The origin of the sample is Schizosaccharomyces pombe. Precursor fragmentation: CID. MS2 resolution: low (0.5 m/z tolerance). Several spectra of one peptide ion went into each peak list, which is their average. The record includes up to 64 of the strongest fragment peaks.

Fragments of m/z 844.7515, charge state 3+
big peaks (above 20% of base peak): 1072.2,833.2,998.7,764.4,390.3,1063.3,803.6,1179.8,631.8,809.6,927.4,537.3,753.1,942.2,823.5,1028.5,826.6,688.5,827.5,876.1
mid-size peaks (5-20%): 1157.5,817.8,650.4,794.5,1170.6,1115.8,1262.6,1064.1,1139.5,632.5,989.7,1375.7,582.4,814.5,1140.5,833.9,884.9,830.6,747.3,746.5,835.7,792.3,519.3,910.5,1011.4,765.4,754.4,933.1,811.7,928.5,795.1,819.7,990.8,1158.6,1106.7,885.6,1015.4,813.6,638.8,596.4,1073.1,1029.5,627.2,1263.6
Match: VAVGIHGEDIEAAIETYNLM[Oxidation]SQR - 99%
Modifications: oxidation on M20
Share of listed intensity explained: 63%
Bond coverage: 12 of 22
From protein: Ribonucleoside-diphosphate reductase large chain (cdc22, P36602)
Location: 174-196
Protein's organism: Schizosaccharomyces pombe
Peak annotations:
- 1072.2: b20 2+
- 998.7: b19 2+
- 764.4: y6
- 390.3: y3
- 1063.3: b20-H2O 2+
- 803.6: b16 2+
- 1179.8: b22 2+
- 631.8: b13 2+
- 927.4: y7
- 537.3: y4
- 753.1: b15 2+
- 942.2: b18 2+
- 1028.5: y8
- 688.5: b14 2+
- 876.1: b17-H2O 2+
- 1157.5: y9
- 650.4: y5
- 794.5: b16-H2O 2+
- 1170.6: b22-H2O 2+
- 1115.8: b21 2+
- 1262.6: b13
- 1139.5: y9-H2O
- 989.7: b19-H2O 2+
- 1375.7: b14
- 884.9: b17 2+
- 519.3: y4-H2O
- 765.4: y6 isotope
- 933.1: b18-H2O 2+
- 928.5: y7 isotope
- 1158.6: y9 isotope
- 1106.7: b21-H2O 2+
- 885.6: y15 2+
- 596.4: b12 2+
- 1029.5: y8 isotope
- 1263.6: b13 isotope